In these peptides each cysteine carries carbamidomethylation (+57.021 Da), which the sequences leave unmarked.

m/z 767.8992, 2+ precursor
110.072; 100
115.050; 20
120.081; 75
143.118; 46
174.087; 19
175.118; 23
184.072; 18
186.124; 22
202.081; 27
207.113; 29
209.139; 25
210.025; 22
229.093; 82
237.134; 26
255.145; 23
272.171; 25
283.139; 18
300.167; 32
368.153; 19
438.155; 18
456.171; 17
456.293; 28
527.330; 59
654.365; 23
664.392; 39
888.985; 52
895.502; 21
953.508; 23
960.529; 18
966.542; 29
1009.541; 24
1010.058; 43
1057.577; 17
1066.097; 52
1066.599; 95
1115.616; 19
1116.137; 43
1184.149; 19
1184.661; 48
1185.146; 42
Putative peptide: (-17.03)-QQSELAQLHASLAR
Est. probability: 90%
Elemental formula: C65H107N21O22
Calculated mass: 1533.7900 Da
Precursor mass error: -4.0 ppm
Matched intensity: 17%
Cleavages seen: 5 of 13
Protein's organism: Sus scrofa
Peak annotations:
110.072; 100 <immonium H>
115.050; 20 <unknown>
120.081; 75 <unknown>
143.118; 46 <unknown>
174.087; 19 <unknown>
175.118; 23 <y1>
184.072; 18 <unknown>
186.124; 22 <unknown>
202.081; 27 <unknown>
207.113; 29 <unknown>
209.139; 25 <unknown>
210.025; 22 <unknown>
229.093; 82 <unknown>
237.134; 26 <unknown>
255.145; 23 <unknown>
272.171; 25 <unknown>
283.139; 18 <unknown>
300.167; 32 <unknown>
368.153; 19 <unknown>
438.155; 18 <b4-H2O>
456.171; 17 <b4>
456.293; 28 <unknown>
527.330; 59 <unknown>
654.365; 23 <y6>
664.392; 39 <unknown>
888.985; 52 <unknown>
895.502; 21 <y8>
953.508; 23 <unknown>
960.529; 18 <unknown>
966.542; 29 <y9>
1009.541; 24 <unknown>
1010.058; 43 <unknown>
1057.577; 17 <unknown>
1066.097; 52 <unknown>
1066.599; 95 <unknown>
1115.616; 19 <unknown>
1116.137; 43 <unknown>
1184.149; 19 <unknown>
1184.661; 48 <unknown>
1185.146; 42 <unknown>
Further peaks fit a co-eluting peptide: GGNVGINSFGFGGSNVHVILQPNSRPAPPPAQHAALPR, 5+, precursor 767.01. Ions: 115.050 (b2), 229.093 (b3), 272.171 (y2), 456.293 (y4), 527.330 (y5), 960.529 (y9)

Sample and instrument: Sample: Sus scrofa domesticus. Digest: trypsin. The fragmentation method was HCD, and the measurements were made on Q Exactive HF.